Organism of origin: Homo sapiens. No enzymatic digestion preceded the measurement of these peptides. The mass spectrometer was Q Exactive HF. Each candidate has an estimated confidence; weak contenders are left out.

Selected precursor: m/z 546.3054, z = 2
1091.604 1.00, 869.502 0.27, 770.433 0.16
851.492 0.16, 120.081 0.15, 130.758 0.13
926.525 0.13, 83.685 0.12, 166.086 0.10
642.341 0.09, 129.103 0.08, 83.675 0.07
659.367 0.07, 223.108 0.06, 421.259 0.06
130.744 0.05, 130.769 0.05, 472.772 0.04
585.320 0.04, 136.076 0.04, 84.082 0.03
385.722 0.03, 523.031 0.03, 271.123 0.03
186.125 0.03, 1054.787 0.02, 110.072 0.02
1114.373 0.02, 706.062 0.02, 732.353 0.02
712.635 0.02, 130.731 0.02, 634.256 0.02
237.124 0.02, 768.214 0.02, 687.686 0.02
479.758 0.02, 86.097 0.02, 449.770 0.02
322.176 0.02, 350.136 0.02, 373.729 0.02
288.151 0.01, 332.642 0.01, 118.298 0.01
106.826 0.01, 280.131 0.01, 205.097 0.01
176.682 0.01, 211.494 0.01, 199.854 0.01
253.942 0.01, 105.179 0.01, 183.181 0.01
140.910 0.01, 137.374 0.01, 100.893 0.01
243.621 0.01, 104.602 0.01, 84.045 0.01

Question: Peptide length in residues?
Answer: Residues: 10.

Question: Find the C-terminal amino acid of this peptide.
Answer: F, phenylalanine.

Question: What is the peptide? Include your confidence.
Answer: MRLPSGKVGF, probability 0.99

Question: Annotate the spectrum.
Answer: p = 1091.604; b8 = 869.502; b7 = 770.433; b8-H2O = 851.492; F immonium = 120.081; b9 = 926.525; y1 = 166.086; b6 = 642.341; y2 = 223.108; b5 = 585.320; K-NH3 immonium = 84.082; b7++ = 385.722; b2-NH3 = 271.123; L/I immonium = 86.097; y3 = 322.176; b2 = 288.151; y2-H2O = 205.097

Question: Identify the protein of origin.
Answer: Phenylalanine--tRNA ligase alpha subunit (FARSA, Q9Y285), residues 95 to 104.

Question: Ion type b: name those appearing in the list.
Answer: b2, b5, b6, b7, b8 and b9.